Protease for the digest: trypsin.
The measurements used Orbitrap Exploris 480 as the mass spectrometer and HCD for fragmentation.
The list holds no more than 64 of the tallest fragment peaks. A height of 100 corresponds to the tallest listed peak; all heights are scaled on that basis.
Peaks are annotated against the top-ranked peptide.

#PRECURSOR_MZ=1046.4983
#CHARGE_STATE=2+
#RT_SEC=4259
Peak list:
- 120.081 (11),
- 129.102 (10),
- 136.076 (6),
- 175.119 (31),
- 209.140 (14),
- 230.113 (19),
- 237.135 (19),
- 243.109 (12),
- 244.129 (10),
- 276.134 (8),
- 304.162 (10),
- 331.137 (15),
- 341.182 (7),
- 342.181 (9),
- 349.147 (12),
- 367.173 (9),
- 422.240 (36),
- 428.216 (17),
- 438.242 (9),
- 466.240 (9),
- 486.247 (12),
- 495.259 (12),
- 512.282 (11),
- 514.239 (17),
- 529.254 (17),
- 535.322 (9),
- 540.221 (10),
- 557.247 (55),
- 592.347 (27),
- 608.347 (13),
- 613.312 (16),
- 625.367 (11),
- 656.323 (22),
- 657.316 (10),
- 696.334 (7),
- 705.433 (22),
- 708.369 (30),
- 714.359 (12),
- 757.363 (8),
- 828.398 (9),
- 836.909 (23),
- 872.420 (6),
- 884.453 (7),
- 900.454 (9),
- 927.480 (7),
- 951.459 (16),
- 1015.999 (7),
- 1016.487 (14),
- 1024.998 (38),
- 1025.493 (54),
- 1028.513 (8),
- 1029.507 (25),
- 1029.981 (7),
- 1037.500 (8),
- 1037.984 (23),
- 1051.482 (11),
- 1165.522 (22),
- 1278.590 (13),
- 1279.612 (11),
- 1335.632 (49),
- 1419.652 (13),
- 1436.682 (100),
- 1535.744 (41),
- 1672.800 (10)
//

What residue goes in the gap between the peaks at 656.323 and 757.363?
Subtraction gives 101.040, which matches the residue mass of threonine (T) (101.048).

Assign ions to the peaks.
m/z 175.12: y1
m/z 304.16: y2
m/z 708.37: y5
m/z 1051.48: y8
m/z 1165.52: y9
m/z 1335.63: y11
m/z 1436.68: y12
m/z 1535.74: y13
m/z 1672.80: y14
m/z 836.91: y14^2
m/z 872.42: y15^2
m/z 951.46: y17^2
m/z 349.15: b3
m/z 557.25: b5
m/z 656.32: b6
m/z 757.36: b7
m/z 927.48: b9
m/z 1419.65: y12-NH3
m/z 828.40: y14-NH3^2
m/z 331.14: b3-H2O
m/z 529.25: a5
m/z 1037.50: precursor-H2O^2
m/z 1037.98: precursor-NH3^2
m/z 209.14: internal HV-CO
m/z 230.11: internal TGA
m/z 237.14: internal HV
m/z 342.18: internal LNN
m/z 367.17: internal TGAH
m/z 120.08: imm(F)
m/z 136.08: imm(Y)

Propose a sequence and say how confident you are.
[+43.0058]-FTGAHVTGLNNNDYQIER [probable]

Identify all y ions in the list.
y1, y2, y5, y8, y9, y11, y12, y13, y14, y15 and y17.

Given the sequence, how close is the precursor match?
The error is +2.4 ppm, given a calculated m/z of 1046.4958.

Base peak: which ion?
The identity of the m/z 1436.682 peak is y12: the last 12 residues (TGLNNNDYQIER), charge 1+.

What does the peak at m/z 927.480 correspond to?
Assignment for m/z 927.480: b9, i.e. the first 9 residues (FTGAHVTGL), charge 1+.